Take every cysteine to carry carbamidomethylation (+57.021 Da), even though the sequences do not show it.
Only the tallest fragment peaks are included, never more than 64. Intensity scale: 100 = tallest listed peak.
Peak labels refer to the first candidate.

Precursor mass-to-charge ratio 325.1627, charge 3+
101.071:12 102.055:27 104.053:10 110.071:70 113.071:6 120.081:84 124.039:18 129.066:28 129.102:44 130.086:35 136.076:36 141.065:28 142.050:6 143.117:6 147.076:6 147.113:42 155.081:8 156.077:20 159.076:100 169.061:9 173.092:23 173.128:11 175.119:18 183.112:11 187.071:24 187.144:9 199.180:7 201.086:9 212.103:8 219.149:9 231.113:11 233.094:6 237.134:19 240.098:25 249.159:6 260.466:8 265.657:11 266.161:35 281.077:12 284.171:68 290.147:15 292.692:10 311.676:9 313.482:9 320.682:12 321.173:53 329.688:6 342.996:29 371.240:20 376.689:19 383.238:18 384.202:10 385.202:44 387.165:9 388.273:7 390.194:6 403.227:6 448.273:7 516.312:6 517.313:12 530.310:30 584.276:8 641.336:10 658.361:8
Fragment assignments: a2 = 159.08 | Imm-F = 120.08 | Imm-H = 110.07 | y2 = 284.17 | y5-NH3(2+) = 321.17 | y6-H2O(2+) = 385.20 | y1-H2O = 129.10 | y1 = 147.11 | y2-H2O = 266.16 | y1-NH3 = 130.09 | y4 = 530.31 | Imm-E = 102.06 | b2 = 187.07 | internal AE-CO = 173.09 | internal VH = 237.13 | y3 = 383.24 | Imm-Q = 101.07 | y4(2+) = 265.66 | internal FVH = 384.20 | y5-NH3 = 641.34 | internal AE = 201.09 | b2-H2O = 169.06 | y5 = 658.36 | y5(2+) = 329.69
Leading candidate: DAEQFVHK - confident, 99%
Modified residues: none | Monoisotopic mass: 972.4665 Da | Cleavages seen: 6 of 7 | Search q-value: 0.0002 | Neutral mass: 972.466 Da | Order not shown by the fragments: D1-A2

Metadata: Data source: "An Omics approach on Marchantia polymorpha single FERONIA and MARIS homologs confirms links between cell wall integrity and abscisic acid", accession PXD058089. In terms of species, the sample is from Marchantia polymorpha. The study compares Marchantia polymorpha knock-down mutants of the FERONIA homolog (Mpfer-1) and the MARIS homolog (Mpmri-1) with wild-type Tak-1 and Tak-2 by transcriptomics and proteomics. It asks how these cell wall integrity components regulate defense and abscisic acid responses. Sample details: run type: fraction series; material: thallus with rhizoids; pooled conditions: Tak-1, Tak-2, Mpfer-1, Mpmri-1; extract: strong cation exchange fractionation; fraction: SCX fraction 8. Digest: trypsin. The peptide ions were fragmented by HCD; the mass spectrometer was Q Exactive Plus.